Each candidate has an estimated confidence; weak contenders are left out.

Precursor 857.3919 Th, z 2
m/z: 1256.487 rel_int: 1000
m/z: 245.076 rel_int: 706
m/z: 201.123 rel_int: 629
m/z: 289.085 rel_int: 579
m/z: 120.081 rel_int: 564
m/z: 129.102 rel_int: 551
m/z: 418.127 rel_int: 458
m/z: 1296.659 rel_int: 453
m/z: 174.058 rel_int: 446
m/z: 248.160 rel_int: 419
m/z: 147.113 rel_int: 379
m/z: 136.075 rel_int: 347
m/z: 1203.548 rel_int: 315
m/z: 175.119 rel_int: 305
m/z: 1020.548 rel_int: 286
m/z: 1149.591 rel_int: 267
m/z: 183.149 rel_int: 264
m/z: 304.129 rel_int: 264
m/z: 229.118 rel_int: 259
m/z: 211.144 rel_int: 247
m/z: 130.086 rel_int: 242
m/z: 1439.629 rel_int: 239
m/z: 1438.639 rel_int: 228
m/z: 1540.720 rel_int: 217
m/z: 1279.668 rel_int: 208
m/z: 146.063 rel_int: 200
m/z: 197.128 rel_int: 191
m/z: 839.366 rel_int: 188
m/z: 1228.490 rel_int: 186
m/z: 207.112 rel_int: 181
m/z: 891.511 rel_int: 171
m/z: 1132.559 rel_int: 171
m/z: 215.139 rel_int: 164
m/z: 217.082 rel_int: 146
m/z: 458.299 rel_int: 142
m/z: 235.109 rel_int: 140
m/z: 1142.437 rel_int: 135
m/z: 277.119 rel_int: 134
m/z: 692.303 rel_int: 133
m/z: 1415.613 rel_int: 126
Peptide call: [Acetyl]-MDEFEEYRNPLTK (confident)
Mods: acetylation on the N-terminus
Molecular formula: C75H112N18O26S
Theoretical neutral mass: 1712.7716 Da
Precursor mass error: -1.4 ppm
Matched intensity: 74%
From protein: Adenylosuccinate lyase (ASL, G4VQX9)
Organism: Schistosoma mansoni
Neutral mass: 1712.769 Da
Residues the ladder does not order: Y7-R8, P10-L11
Peak identities:
ion	m/z
imm F	120.08
y1-H2O	129.10
y1-NH3	130.09
imm Y	136.08
a1	146.06
y1	147.11
b1	174.06
int PL-CO	183.15
int LT-H2O	197.13
int PL	211.14
int LT	215.14
int DE-CO	217.08
int DE	245.08
y2	248.16
int EF	277.12
b2	289.09
b3	418.13
y4	458.30
y7	891.51
y8	1020.55
y9-NH3	1132.56
b8	1142.44
y9	1149.59
a9	1228.49
b9	1256.49
y10	1296.66
y12	1540.72

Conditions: Source organism: Schistosoma mansoni. Recorded for this sample: material: male head; time: adult, 45 days after mouse infection; sex: male. The digesting enzyme was trypsin.